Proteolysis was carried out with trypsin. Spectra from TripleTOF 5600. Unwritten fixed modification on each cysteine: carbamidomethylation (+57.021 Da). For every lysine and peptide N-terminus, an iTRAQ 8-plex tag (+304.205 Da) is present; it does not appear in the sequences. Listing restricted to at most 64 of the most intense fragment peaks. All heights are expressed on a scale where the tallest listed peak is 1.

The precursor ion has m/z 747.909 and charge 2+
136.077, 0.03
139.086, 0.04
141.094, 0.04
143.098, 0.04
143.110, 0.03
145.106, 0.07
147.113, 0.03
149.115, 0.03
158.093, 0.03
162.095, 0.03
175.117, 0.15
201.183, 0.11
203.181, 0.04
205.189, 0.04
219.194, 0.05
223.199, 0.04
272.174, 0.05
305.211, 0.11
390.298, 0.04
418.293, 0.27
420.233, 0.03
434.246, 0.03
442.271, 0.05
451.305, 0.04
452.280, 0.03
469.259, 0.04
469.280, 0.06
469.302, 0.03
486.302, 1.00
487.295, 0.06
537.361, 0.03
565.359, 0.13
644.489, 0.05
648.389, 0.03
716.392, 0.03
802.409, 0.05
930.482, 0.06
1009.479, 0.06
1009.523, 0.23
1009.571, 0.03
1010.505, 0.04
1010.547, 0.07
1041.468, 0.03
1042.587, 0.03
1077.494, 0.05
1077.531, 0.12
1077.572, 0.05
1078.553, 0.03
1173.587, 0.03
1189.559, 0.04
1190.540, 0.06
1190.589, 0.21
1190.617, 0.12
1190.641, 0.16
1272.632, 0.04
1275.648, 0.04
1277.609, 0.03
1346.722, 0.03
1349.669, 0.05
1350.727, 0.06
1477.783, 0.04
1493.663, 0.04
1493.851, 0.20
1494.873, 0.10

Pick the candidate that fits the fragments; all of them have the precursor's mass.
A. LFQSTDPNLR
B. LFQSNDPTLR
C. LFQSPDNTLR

Option B: LFQSNDPTLR.

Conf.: very strong
Matched peaks:
| m/z | ion |
|---|---|
| 175.117 | y1 |
| 486.302 | y4 |
| 802.409 | y7 |
| 930.482 | y8 |
| 1077.531 | y9 |
| 418.293 | b1 |
| 565.359 | b2 |
| 1009.523 | b6 |
| 158.093 | y1-17 |
| 469.280 | y4-17 |
| 1190.589 | b8-17 |
| 390.298 | a1 |
| 537.361 | a2 |
| 305.211 | whole tag |